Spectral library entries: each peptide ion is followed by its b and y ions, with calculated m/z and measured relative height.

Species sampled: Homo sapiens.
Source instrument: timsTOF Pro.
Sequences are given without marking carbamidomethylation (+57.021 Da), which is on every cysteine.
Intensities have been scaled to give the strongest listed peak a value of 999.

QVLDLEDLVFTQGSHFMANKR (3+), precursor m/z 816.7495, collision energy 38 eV
productMz:341.218; height:607; label:b3
productMz:417.257; height:397; label:y3
productMz:456.245; height:335; label:b4
productMz:488.294; height:482; label:y4
productMz:495.751; height:823; label:y8^2
productMz:524.261; height:420; label:y9^2
productMz:569.329; height:233; label:b5
productMz:588.291; height:392; label:y10^2
productMz:619.334; height:340; label:y5
productMz:638.814; height:340; label:y11^2
productMz:712.349; height:601; label:y12^2
productMz:761.883; height:460; label:y13^2
productMz:766.403; height:51; label:y6
productMz:818.425; height:471; label:y14^2
productMz:875.938; height:488; label:y15^2
productMz:903.462; height:363; label:y7
productMz:915.457; height:324; label:b16^2
productMz:926.483; height:244; label:b8
productMz:940.460; height:420; label:y16^2
productMz:997.002; height:619; label:y17^2
productMz:1047.515; height:539; label:y9
productMz:1111.057; height:999; label:y19^2
productMz:1175.574; height:505; label:y10
productMz:1276.621; height:216; label:y11

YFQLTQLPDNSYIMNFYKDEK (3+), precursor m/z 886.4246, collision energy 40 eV
productMz:311.139; height:585; label:b2
productMz:439.198; height:999; label:b3
productMz:519.277; height:496; label:y4
productMz:537.750; height:471; label:y8^2
productMz:552.282; height:522; label:b4
productMz:653.329; height:522; label:b5
productMz:682.341; height:229; label:y5
productMz:781.388; height:318; label:b6
productMz:829.409; height:477; label:y6
productMz:833.875; height:223; label:y13^2
productMz:882.401; height:598; label:y14^2
productMz:938.943; height:407; label:y15^2
productMz:943.452; height:382; label:y7
productMz:1002.972; height:541; label:y16^2
productMz:1053.496; height:248; label:y17^2
productMz:1074.492; height:356; label:y8
productMz:1110.038; height:407; label:y18^2
productMz:1187.577; height:229; label:y9

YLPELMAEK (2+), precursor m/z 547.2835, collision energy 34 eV
productMz:277.155; height:619; label:b2
productMz:478.233; height:639; label:y4
productMz:591.317; height:721; label:y5
productMz:720.360; height:999; label:y6
productMz:817.412; height:936; label:y7
productMz:818.412; height:291; label:b7
productMz:930.496; height:424; label:y8

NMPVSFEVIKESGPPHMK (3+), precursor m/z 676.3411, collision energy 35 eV
productMz:512.265; height:447; label:y4
productMz:609.318; height:536; label:y5
productMz:666.339; height:682; label:y6
productMz:676.312; height:658; label:b6
productMz:676.356; height:779; label:y12^2
productMz:793.406; height:430; label:y14^2
productMz:842.940; height:211; label:y15^2
productMz:882.414; height:414; label:y8
productMz:891.466; height:999; label:y16^2
productMz:1010.509; height:81; label:y9
productMz:1123.593; height:658; label:y10

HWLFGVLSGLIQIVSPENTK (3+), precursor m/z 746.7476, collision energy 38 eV
productMz:362.203; height:479; label:y3
productMz:427.240; height:539; label:b7^2
productMz:437.230; height:443; label:b3
productMz:491.246; height:395; label:y4
productMz:499.266; height:395; label:b9^2
productMz:555.808; height:425; label:b10^2
productMz:588.299; height:539; label:y5
productMz:612.350; height:999; label:b11^2
productMz:621.359; height:676; label:y11^2
productMz:641.319; height:281; label:b5
productMz:675.331; height:574; label:y6
productMz:676.380; height:269; label:b12^2
productMz:732.922; height:287; label:b13^2
productMz:740.388; height:508; label:b6
productMz:774.399; height:323; label:y7
productMz:853.472; height:191; label:b7
productMz:887.483; height:323; label:y8
productMz:940.504; height:347; label:b8
productMz:997.525; height:431; label:b9
productMz:1015.542; height:502; label:y9
productMz:1110.609; height:335; label:b10
productMz:1128.626; height:323; label:y10
productMz:1223.693; height:335; label:b11
productMz:1241.710; height:155; label:y11
productMz:1298.731; height:221; label:y12
productMz:1351.752; height:221; label:b12
productMz:1385.763; height:413; label:y13

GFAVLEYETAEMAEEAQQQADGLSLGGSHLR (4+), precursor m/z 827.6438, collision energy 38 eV
productMz:276.134; height:394; label:b3
productMz:375.203; height:453; label:b4
productMz:470.272; height:730; label:y9^2
productMz:488.287; height:138; label:b5
productMz:498.783; height:802; label:y10^2
productMz:569.315; height:375; label:y5
productMz:591.815; height:605; label:y12^2
productMz:617.329; height:618; label:b6
productMz:626.337; height:513; label:y6
productMz:655.844; height:999; label:y13^2
productMz:719.873; height:677; label:y14^2
productMz:739.421; height:506; label:y7
productMz:780.393; height:302; label:b7
productMz:783.903; height:532; label:y15^2
productMz:819.421; height:401; label:y16^2
productMz:826.453; height:467; label:y8
productMz:883.943; height:500; label:y17^2
productMz:909.435; height:421; label:b8
productMz:939.537; height:243; label:y9
productMz:948.464; height:486; label:y18^2
productMz:983.982; height:736; label:y19^2
productMz:996.559; height:342; label:y10
productMz:1010.483; height:237; label:b9
productMz:1049.503; height:375; label:y20^2
productMz:1111.585; height:355; label:y11
productMz:1114.024; height:500; label:y21^2
productMz:1149.543; height:624; label:y22^2
productMz:1182.623; height:322; label:y12
productMz:1200.066; height:276; label:y23^2
productMz:1210.563; height:631; label:b11
productMz:1310.681; height:250; label:y13

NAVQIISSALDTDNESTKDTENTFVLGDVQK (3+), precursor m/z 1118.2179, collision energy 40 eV
productMz:285.156; height:708; label:b3
productMz:526.298; height:298; label:b5
productMz:546.288; height:569; label:y5
productMz:639.382; height:423; label:b6
productMz:659.372; height:225; label:y6
productMz:726.414; height:199; label:b7
productMz:758.441; height:549; label:y7
productMz:813.446; height:622; label:b8
productMz:905.509; height:232; label:y8
productMz:997.568; height:331; label:b10
productMz:1112.595; height:509; label:b11
productMz:1235.085; height:536; label:y22^2
productMz:1270.604; height:681; label:y23^2
productMz:1314.120; height:404; label:y24^2
productMz:1357.636; height:999; label:y25^2
productMz:1470.720; height:854; label:y27^2
productMz:1534.749; height:767; label:y28^2